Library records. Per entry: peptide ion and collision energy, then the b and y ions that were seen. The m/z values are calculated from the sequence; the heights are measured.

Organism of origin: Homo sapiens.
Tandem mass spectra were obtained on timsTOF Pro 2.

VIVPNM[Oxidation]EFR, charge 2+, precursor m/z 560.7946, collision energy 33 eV
213.160 26 b2
322.187 30 y2
409.281 29 b4
451.230 38 y3
598.265 33 y4
712.308 32 y5
799.402 29 b7
809.361 100 y6
908.429 48 y7
1021.514 26 y8

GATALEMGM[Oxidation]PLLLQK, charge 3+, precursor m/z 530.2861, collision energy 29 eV
230.114 100 b3
275.171 57 y2
301.151 98 b4
356.242 93 y6(2+)
388.255 67 y3
414.235 96 b5
501.340 72 y4
543.277 54 b6
614.424 78 y5
644.854 81 y11(2+)
711.476 61 y6
730.896 31 y13(2+)
731.339 43 b8
915.533 58 y8
1046.574 69 y9

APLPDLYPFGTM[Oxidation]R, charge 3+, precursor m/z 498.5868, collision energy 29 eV
314.150 46 y5(2+)
480.223 62 y4
494.261 61 b5
607.345 100 b6
627.292 60 y5
724.345 43 y6
770.408 41 b7
887.408 31 y7

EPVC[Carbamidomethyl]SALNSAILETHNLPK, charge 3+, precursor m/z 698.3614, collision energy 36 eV
244.166 46 y2
355.203 20 y6(2+)
357.250 49 y3
419.725 63 y7(2+)
471.293 30 y4
608.352 100 y5
611.843 55 y11(2+)
644.271 49 b6
668.865 42 y12(2+)
709.399 24 y6
725.407 71 y13(2+)
757.355 32 b7
760.925 82 y14(2+)
804.441 20 y15(2+)
838.442 72 y7
868.917 46 b16(2+)
871.398 35 b8
884.457 39 y16(2+)
951.526 20 y8
1064.610 78 y9
1135.647 37 y10
1222.679 27 y11

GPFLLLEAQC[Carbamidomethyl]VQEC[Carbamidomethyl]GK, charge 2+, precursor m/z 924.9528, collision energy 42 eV
415.234 81 b4
493.208 76 y4
528.318 100 b5
621.266 71 y5
641.402 69 b6
720.334 70 y6
770.445 62 b7
841.482 27 b8
969.540 48 b9
1008.424 45 y8
1079.461 80 y9
1129.571 36 b10
1208.503 59 y10
1321.588 64 y11
1434.672 32 y12

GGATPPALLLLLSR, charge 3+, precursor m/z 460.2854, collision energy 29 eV
375.235 93 y3
384.188 65 b5
488.319 51 y4
498.334 49 y9(2+)
552.278 100 b7
601.403 52 y5
665.362 51 b8
714.487 55 y6
995.661 23 y9

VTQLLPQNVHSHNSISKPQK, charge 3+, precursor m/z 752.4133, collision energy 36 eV
329.182 60 b3
372.224 51 y3
442.266 83 b4
500.319 37 y4
555.350 75 b5
563.304 66 y10(2+)
587.351 42 y5
631.834 77 y11(2+)
652.403 21 b6
677.865 39 b12(2+)
738.389 55 y13(2+)
787.467 13 y7
802.419 16 y14(2+)
850.945 45 y15(2+)
894.504 32 b8
901.510 25 y8
907.487 45 y16(2+)
964.029 52 y17(2+)
1028.058 100 y18(2+)
1055.064 30 b19(2+)
1078.582 56 y19(2+)
1125.601 55 y10
1130.632 33 b10

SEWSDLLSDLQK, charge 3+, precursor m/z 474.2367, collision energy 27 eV
275.171 75 y2
403.161 81 b3
490.193 60 b4
590.314 56 y5
605.220 68 b5
703.398 54 y6
718.304 69 b6
816.483 68 y7
831.388 100 b7